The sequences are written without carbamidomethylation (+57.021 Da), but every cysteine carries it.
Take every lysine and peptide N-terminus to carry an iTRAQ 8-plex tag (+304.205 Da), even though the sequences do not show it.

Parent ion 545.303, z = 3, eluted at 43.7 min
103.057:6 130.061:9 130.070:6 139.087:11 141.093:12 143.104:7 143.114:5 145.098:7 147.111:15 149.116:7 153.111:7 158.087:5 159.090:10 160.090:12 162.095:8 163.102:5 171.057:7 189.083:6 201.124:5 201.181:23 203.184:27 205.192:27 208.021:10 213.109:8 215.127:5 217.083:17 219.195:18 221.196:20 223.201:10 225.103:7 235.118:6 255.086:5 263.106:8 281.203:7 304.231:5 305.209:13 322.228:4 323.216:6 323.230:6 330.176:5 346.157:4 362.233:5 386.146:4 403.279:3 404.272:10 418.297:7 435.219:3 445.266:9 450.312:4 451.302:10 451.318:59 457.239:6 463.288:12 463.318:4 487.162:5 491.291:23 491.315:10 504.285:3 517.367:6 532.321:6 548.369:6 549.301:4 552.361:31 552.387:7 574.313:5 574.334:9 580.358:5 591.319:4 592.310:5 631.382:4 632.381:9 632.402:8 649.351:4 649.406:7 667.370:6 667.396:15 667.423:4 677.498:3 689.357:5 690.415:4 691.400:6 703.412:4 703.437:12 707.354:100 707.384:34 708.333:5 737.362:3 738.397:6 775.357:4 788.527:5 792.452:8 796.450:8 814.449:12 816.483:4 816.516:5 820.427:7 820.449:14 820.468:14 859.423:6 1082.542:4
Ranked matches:
- WTDLFDTK 99%
Formula: C62[13C]14H116N16[15N]2O21 | Explained intensity: 32% | Bonds covered: 6 of 7 | Protein: Tripeptidyl-peptidase 2 (Tpp2, Q64514) | Stretches of unproven order: T2-D3
What each peak is: 451.318 -> y1, 552.361 -> y2, 667.396 -> y3, 814.449 -> y4, 491.291 -> b1, 707.354 -> b3, 820.449 -> b4, 1082.542 -> b6, 796.450 -> y4-18, 574.334 -> b2-18, 689.357 -> b3-18, 463.288 -> a1, 792.452 -> a4, 159.090 -> immonium W

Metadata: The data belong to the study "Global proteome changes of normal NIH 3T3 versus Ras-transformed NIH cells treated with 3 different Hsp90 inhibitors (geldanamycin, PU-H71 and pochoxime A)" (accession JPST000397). The biological material was derived from Mus musculus. The sample: material: cultured fibroblast cells; time: 24 h treatment; medium: DMEM with 10% fetal bovine serum; mixed in run: normal NIH-3T3 and Ras-transformed NIH-3T3 cells treated with vehicle (DMSO), geldanamycin, PU-H71 or pochoxime A. The peptides come from proteins digested with trypsin. MS used: TripleTOF 5600.